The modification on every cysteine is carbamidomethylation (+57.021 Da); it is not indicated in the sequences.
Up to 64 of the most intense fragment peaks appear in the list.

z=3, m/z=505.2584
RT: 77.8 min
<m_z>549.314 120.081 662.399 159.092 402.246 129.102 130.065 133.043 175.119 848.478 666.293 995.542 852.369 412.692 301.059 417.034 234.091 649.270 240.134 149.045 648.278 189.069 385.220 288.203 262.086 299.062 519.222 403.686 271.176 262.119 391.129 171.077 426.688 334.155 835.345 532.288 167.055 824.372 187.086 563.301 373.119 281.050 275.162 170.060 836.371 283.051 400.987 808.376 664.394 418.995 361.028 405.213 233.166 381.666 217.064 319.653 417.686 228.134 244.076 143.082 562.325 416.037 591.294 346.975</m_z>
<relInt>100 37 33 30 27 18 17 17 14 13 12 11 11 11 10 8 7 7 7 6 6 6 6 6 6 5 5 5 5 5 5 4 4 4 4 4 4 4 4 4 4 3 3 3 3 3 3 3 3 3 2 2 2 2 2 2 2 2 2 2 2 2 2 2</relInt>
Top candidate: CTEKFWIFNLR [near certain]
Mods: only the fixed ones | Theoretical neutral mass: 1512.7548 Da | Mass error: -0.9 ppm | Bond coverage: 9 of 10 | Protein: Sushi domain-containing protein (A0A8C4NNZ1) | Protein's organism: Dicentrarchus labrax
Peak assignments:
120.081: Imm-F
133.043: a(1)
159.092: Imm-W
175.119: y(1)
228.134: NL internal
234.091: a(2)
244.076: b(2)-H2O
262.086: b(2)
262.119: FN internal
271.176: y(2)-NH3
275.162: y(4)++
288.203: y(2)
334.155: FW internal
373.119: b(3)-H2O
385.220: y(3)-NH3
391.129: b(3)
402.246: y(3)
405.213: EKF internal
417.686: b(6)-H2O++
426.688: b(6)++
519.222: b(4)
532.288: y(4)-NH3
549.314: y(4)
562.325: y(8)++
591.294: EKFW internal
648.278: b(5)-H2O
649.270: b(5)-NH3
662.399: y(5)
666.293: b(5)
824.372: a(6)
835.345: b(6)-NH3
848.478: y(6)
852.369: b(6)
995.542: y(7)

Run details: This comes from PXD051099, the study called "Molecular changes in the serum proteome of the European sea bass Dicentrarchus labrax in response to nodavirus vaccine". Sample: Dicentrarchus labrax. Sample conditions: material: blood serum. Proteolysis was carried out with trypsin. Spectra from Orbitrap Exploris 480.